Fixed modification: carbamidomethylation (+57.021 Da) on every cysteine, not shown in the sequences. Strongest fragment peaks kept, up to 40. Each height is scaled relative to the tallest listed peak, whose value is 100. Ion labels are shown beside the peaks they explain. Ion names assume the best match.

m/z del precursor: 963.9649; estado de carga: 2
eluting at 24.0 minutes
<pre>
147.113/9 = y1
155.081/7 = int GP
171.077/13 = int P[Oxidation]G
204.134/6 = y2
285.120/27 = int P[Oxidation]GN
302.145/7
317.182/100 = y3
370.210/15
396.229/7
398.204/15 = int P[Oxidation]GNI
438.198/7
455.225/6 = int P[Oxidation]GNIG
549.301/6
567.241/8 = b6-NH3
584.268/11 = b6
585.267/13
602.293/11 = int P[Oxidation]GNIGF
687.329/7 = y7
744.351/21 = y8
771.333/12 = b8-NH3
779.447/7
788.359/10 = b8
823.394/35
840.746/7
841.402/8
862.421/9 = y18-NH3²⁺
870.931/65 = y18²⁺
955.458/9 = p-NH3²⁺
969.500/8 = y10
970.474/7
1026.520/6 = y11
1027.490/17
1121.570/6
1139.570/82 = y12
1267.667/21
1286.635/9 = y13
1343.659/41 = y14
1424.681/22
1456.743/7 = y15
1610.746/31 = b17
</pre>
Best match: GEP[Oxidation]GNIGFP[Oxidation]GPKGPTGDP[Oxidation]GK (70%)

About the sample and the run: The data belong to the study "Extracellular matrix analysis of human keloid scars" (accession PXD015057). The sample was prepared from Homo sapiens. Recorded for this sample: material: dermis (de-epithelialized skin); extract: 4 M guanidine hydrochloride (integral ECM fraction). The protease here was trypsin. MS/MS acquired on Q Exactive.